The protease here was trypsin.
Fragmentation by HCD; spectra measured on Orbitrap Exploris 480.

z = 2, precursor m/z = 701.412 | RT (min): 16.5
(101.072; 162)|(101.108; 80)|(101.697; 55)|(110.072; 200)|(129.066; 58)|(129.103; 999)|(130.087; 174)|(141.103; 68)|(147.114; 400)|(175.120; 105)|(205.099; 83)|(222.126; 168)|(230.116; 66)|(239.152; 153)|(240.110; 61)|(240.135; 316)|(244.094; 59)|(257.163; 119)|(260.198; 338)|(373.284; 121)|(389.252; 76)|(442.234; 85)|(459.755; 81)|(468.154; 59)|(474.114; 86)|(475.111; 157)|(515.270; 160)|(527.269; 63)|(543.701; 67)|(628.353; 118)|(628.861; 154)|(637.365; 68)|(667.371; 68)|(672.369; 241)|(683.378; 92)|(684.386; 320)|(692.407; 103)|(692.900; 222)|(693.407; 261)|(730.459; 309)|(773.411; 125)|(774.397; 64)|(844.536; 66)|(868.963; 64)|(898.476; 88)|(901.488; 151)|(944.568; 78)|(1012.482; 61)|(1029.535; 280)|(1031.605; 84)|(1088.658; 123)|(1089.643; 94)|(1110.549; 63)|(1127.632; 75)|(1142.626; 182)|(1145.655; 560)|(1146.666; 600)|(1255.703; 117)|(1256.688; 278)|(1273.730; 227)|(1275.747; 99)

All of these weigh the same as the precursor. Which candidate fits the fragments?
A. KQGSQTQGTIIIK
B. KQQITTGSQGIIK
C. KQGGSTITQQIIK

C fits best.

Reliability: 99%
Peak identities:
ion	m/z
Q immonium	101.072
a1	101.108
y1-H2O	129.103
y1-NH3	130.087
y1	147.114
int. TQ	230.116
b2-H2O	239.152
b2-NH3	240.135
b2	257.163
y2	260.198
y3	373.284
b9-H2O^2	442.234
b10^2	515.270
b12^2	628.353
y12^2	637.365
b7	672.369
precursor-H2O^2	692.407
precursor-NH3^2	692.900
precursor-NH3^2+i	693.407
y6	730.459
b8	773.411
b9	901.488
y8	944.568
b10	1029.535
y9	1031.605
y11-H2O	1127.632
b11	1142.626
y11	1145.655
y11+i	1146.666
b12	1255.703
y12-NH3	1256.688
y12	1273.730